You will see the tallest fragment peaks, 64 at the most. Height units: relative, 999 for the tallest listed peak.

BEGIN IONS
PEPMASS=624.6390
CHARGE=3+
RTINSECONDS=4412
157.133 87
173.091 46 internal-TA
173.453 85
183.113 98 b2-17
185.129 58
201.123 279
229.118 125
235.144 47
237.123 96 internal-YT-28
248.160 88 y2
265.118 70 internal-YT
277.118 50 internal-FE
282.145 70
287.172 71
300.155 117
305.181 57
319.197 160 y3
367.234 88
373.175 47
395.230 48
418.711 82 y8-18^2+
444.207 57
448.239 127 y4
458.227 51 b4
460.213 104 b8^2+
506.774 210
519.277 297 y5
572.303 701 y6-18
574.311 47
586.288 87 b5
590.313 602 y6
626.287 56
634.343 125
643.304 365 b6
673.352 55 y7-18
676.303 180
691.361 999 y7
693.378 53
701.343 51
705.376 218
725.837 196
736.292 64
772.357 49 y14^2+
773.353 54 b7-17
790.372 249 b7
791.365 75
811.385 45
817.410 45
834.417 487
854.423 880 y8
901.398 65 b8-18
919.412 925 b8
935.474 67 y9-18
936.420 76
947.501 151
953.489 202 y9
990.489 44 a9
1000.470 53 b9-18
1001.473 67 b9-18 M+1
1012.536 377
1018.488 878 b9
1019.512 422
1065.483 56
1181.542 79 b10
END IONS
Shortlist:
  KAEEQGFEVYTAAEATK (99%)
PTMs: none
Formula: C82H126N20O30
Mass error: +0.2 ppm
Cleavages seen: 13 of 16
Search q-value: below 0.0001
Order not shown by the fragments: K1-E3, T16-K17
Probably mixed in: EVAIEASELGTK (2+, m/z 623.83): b2 229.118, b3 300.155, y3 305.181, y6 634.343, y7 705.376, y8 834.417, y9 947.501

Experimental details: Study of urolithin metabolism by gut Enterocloster species. Cultures of E. asparagiformis, E. citroniae and E. pacaense were treated with urolithin M6 or DMSO vehicle, and untargeted proteomics was used to find proteins induced by the urolithin, leading to a 10-hydroxy urolithin dehydroxylase operon (uxd). Sample conditions: material: cell lysate; treatment: vehicle (DMSO); time: 4 h. The enzyme used for digestion was trypsin. MS used: Orbitrap Fusion.